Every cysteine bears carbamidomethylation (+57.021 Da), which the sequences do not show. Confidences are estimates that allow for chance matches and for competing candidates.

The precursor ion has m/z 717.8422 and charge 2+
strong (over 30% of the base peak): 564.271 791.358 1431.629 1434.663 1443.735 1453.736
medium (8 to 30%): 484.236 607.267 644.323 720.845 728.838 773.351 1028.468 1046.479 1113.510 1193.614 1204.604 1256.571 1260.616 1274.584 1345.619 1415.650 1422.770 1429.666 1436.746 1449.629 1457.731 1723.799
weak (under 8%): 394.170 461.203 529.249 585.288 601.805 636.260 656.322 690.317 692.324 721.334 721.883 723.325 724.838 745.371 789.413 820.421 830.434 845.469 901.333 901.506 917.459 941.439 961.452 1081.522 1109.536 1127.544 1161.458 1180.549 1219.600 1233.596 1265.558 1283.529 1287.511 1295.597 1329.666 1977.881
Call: MVTSSSPTDTPSPK
Match confidence: 60%
Measured neutral mass: 1433.670 Da
Peak identities:
ion	m/z
b8	791.358
y6	644.323
b8-H2O	773.351
y7	745.371
b7	690.317

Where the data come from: The biological material was derived from Mus musculus. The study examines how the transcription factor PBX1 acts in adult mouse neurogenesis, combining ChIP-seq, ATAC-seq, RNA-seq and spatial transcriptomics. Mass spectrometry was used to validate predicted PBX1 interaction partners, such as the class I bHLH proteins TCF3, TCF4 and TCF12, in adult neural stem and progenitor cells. The proteins had been digested by trypsin. Analysis was carried out on timsTOF Pro 2. Fragment m/z values are singly charged equivalents where a charge could be assigned, and as recorded otherwise.